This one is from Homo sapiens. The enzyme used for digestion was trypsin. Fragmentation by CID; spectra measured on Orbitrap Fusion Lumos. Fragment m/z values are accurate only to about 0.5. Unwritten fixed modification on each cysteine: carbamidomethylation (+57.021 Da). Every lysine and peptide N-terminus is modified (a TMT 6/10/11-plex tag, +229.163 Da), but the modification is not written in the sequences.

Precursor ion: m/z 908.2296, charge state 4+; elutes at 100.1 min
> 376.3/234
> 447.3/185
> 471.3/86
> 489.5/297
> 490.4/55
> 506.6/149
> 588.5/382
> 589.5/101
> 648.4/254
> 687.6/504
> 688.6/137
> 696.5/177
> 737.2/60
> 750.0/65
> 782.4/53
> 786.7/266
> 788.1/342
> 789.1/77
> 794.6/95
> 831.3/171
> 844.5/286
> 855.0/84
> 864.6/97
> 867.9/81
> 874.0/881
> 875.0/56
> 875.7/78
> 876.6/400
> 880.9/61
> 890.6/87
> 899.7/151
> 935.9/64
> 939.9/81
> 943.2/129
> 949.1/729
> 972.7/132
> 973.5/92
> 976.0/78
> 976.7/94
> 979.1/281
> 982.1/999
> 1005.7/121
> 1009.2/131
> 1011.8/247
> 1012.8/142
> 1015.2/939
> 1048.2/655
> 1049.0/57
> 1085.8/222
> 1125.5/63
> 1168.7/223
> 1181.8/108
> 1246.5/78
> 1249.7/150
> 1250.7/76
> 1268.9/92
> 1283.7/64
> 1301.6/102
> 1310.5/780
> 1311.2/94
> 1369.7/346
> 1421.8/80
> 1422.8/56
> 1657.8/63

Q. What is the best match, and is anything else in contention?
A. IQPQPPDEDGDHSDKEDEQPQVVVLK, 99%

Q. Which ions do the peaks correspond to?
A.
376.3 y1
471.3 b2
489.5 y2
490.4 y2+i
506.6 y7^2
588.5 y3
589.5 y3+i
687.6 y4
688.6 y4+i
696.5 b4
737.2 y15^3
750.0 b16^3
786.7 y5
788.1 b17^3
794.6 y17^3
831.3 b18^3
874.0 b19^3
880.9 b14^2
890.6 b6
935.9 y12^2
949.1 b21^3
979.1 y22^3
982.1 b22^3
1005.7 b7
1011.8 y7
1012.8 y7+i
1015.2 b23^3
1048.2 b24^3
1085.8 b25^3
1181.8 b17^2
1246.5 b18^2
1249.7 b9
1250.7 b9+i
1268.9 y9
1310.5 b19^2
1421.8 b11

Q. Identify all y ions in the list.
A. y1, y2, y3, y4, y5, y7, y9, y12, y15, y17 and y22.

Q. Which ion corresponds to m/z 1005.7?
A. m/z 1005.7 is due to b7, that is, the first 7 residues (IQPQPPD), charge 1+.

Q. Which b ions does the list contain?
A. b2, b4, b6, b7, b9, b11, b14, b16, b17, b18, b19, b21, b22, b23, b24 and b25.

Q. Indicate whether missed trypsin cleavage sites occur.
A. The chain stayed uncut after K15, which makes 1.